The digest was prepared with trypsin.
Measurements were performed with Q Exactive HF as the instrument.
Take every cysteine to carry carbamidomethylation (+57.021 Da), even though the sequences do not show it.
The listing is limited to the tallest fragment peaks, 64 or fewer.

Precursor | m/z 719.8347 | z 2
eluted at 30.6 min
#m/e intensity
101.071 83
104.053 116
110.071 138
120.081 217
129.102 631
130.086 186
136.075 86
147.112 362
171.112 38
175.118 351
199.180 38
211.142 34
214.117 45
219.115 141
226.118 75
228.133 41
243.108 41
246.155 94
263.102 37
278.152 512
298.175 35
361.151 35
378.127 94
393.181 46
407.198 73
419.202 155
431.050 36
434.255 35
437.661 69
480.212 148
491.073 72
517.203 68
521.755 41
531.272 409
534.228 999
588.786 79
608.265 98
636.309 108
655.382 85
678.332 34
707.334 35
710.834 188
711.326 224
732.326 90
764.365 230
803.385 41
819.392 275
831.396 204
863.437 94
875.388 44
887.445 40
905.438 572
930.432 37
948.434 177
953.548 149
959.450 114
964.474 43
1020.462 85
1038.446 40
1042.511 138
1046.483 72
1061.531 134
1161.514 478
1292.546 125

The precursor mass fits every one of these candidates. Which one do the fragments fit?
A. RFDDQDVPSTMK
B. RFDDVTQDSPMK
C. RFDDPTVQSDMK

Pick C, RFDDPTVQSDMK. Matched b and y ions by option: 8 for A, 8 for B and 16 for C.

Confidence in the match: 99%
Fragment annotation:
  101.071 Q immonium
  104.053 M immonium
  120.081 F immonium
  129.102 y1-H2O
  130.086 y1-NH3
  147.112 y1
  228.133 internal VQ
  263.102 internal FD
  278.152 y2
  298.175 internal PTV
  378.127 internal FDD
  393.181 y3
  407.198 b7-H2O(2+)
  419.202 b3
  480.212 y4
  517.203 b4-NH3
  534.228 b4
  608.265 y5
  707.334 y6
  710.834 precursor-H2O(2+)
  711.326 precursor-NH3(2+)
  732.326 b6
  831.396 b7
  905.438 y8
  959.450 b8
  1020.462 y9
  1046.483 b9
  1161.514 b10
  1292.546 b11